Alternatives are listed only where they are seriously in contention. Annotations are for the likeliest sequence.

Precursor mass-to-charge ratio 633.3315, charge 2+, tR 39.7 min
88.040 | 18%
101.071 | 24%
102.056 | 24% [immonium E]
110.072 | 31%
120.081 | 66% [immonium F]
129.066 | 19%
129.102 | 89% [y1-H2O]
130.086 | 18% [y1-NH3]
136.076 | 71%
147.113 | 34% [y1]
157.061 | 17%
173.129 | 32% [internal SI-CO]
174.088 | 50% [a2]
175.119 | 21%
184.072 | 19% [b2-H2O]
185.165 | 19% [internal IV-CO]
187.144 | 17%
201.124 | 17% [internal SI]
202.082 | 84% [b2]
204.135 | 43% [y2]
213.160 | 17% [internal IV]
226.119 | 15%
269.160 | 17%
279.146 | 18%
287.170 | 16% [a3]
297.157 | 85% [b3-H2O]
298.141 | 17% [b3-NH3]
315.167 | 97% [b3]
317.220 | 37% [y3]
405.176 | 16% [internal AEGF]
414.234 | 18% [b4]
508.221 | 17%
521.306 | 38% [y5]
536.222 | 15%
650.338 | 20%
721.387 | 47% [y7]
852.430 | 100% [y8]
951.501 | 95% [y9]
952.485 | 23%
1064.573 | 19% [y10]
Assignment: NSIVMAEGFIGK, 0.99
Formula: C56H92N14O17S | Monoisotopic mass: 1264.6486 Da | Precursor error: -0.1 ppm | Explained intensity: 76% | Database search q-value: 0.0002 | Organism: Anaerostipes caccae | Observed mass: 1264.648 Da

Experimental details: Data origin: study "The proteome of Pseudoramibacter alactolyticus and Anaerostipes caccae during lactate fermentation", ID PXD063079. Species listed for the study: Anaerostipes caccae and Pseudoramibacter alactolyticus. Recorded for this sample: material: cells; time: mid-exponential phase. The digesting enzyme was trypsin. The spectra come from Q Exactive, and fragmentation was by HCD.